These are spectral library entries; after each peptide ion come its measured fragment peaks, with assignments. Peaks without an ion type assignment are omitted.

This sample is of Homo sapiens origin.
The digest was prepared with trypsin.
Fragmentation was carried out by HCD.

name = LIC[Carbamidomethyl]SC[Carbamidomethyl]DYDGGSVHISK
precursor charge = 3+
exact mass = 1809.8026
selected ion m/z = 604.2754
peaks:
110.071=256 imm H
129.102=332 y1-H2O
130.086=192 y1-NH3
133.043=578 imm C(cam)
136.075=698 imm Y
147.113=325 y1
199.180=999 a2
227.175=181 b2
234.145=280 y2
347.227=144 y3
363.098=103 internal-SC[Carbamidomethyl]D
390.089=74 internal-C[Carbamidomethyl]SC[Carbamidomethyl]-H2O
408.101=71 internal-C[Carbamidomethyl]SC[Carbamidomethyl]
484.284=279 y4
523.128=237 internal-C[Carbamidomethyl]SC[Carbamidomethyl]D
583.358=74 y5
727.402=116 y7
784.436=360 y8
899.459=301 y9
1062.520=141 y10
1177.548=147 y11
Estimated confidence: 0.99

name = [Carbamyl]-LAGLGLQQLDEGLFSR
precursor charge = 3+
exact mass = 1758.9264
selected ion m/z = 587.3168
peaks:
120.080=236 imm F
129.102=999 a1
143.118=202 internal-GL-CO
157.098=524 b1
171.112=152 internal-GL
228.135=527 b2
242.151=217 internal-LQ
285.155=350 b3
409.220=235 y3
412.256=188 internal-LGLQ
455.268=154 b5
522.302=230 y4
579.324=575 y5
690.356=175 y6-H2O
708.375=533 y6
823.397=817 y7
936.479=322 y8
1047.503=198 y9-NH3
1064.540=252 y9
1192.600=187 y10
Estimated confidence: 0.85

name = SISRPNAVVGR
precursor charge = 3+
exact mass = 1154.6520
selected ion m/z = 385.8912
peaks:
112.087=74 imm R-NH3
129.102=910 internal-VG-CO
157.096=97 internal-VG
158.092=87 y1-NH3
173.128=864 a2
175.119=655 y1
201.123=67 b2
215.115=37 y2-NH3
232.142=45 y2
244.141=63 internal-SR
314.185=28 y3-NH3
331.211=135 y3
356.709=72 y7^2+
430.279=50 y4
469.764=38 y9-NH3^2+
478.275=999 y9^2+
534.816=71 y10^2+
598.339=34 y6-NH3
655.357=32 b6
698.397=47 a7
712.410=296 y7
726.395=42 b7
Estimated confidence: 0.99

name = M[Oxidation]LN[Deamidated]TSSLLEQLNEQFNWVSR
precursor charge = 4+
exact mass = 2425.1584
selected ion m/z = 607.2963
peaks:
120.080=999 imm F
159.092=422 imm W
175.120=356 y1
187.108=137 internal-VS
197.130=132 b2-CH4SO
215.139=185 internal-LE-CO
233.132=410 a2
240.099=314 internal-EQ-H2O
242.149=190 internal-QL
243.136=149 internal-LE
244.094=164 internal-NE
245.127=197 y2-NH3
258.109=195 internal-EQ
261.126=226 b2
262.151=682 y2
361.218=730 y3
371.195=210 internal-LEQ
376.152=197 b3
477.198=276 b4
547.300=477 y4
633.259=311 b6-H2O
651.265=167 b6
661.343=987 y5
746.345=388 b7-H2O
764.356=429 b7
808.414=776 y6
919.428=200 y7-NH3
936.474=376 y7
1179.557=250 y9
Estimated confidence: 0.98